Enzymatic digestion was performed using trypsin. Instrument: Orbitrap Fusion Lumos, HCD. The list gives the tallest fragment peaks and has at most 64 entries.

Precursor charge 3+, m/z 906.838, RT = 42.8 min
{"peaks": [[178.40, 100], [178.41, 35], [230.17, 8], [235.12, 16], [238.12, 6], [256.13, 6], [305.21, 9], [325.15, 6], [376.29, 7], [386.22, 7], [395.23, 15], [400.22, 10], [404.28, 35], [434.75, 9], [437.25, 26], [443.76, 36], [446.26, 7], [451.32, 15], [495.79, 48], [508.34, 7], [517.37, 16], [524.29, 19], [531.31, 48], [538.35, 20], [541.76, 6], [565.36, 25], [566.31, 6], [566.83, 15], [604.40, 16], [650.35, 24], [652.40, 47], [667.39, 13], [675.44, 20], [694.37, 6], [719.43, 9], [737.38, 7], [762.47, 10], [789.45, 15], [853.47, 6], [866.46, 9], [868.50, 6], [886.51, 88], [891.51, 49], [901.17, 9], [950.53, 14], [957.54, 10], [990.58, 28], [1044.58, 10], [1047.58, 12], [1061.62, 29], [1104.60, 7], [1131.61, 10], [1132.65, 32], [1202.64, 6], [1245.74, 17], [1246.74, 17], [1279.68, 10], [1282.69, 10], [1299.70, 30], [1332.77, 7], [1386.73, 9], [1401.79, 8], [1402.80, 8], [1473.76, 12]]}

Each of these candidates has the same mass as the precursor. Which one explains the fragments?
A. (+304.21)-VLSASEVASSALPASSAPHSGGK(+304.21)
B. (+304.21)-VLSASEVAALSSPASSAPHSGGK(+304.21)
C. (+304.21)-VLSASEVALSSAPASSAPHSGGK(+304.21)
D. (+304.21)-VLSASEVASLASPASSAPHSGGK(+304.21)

Choose B, (+304.21)-VLSASEVAALSSPASSAPHSGGK(+304.21).

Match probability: 0.99
Fragment ions: y1 +K(+304.21) = 451.32; y2 +G = 508.34; y3 +G = 565.36; y4 +S = 652.40; y5 +H = 789.45; y5^2 = 395.23; y6 +P = 886.51; y6^2 = 443.76; y7 +A = 957.54; y8 +S = 1044.58; y9 +S = 1131.61; y9^2 = 566.31; y10 +A = 1202.64; y11 +P = 1299.70; y11^2 = 650.35; y12 +S = 1386.73; y13 +S = 1473.76; y13^2 = 737.38; b1 +(+304.21)-V = 404.28; b2 +L = 517.37; b3 +S = 604.40; b4 +A = 675.44; b5 +S = 762.47; b6 +E = 891.51; b7 +V = 990.58; b8 +A = 1061.62; b9 +A = 1132.65; b10 +L = 1245.74; b11 +S = 1332.77; y5-H2O^2 = 386.22; y6-H2O = 868.50; y6-H2O^2 = 434.75; b12-H2O = 1401.79; a1 = 376.29; prec-NH3^3 = 901.17; internal-PH = 235.12; internal-SPA-H2O = 238.12; internal-SPA = 256.13; tag ion = 305.21; b10+i = 1246.74; b12-H2O+i = 1402.80
Probably co-isolated: (+304.21)-VSLDM(+15.99)M(+15.99)SVQANTGPPWESK(+304.21), 3+, precursor 906.46. Ions: y2 = 538.35; y3 = 667.39; b4 = 719.43; y4 = 853.47; b5 = 866.46; y5 = 950.53; y6 = 1047.58; y7 = 1104.60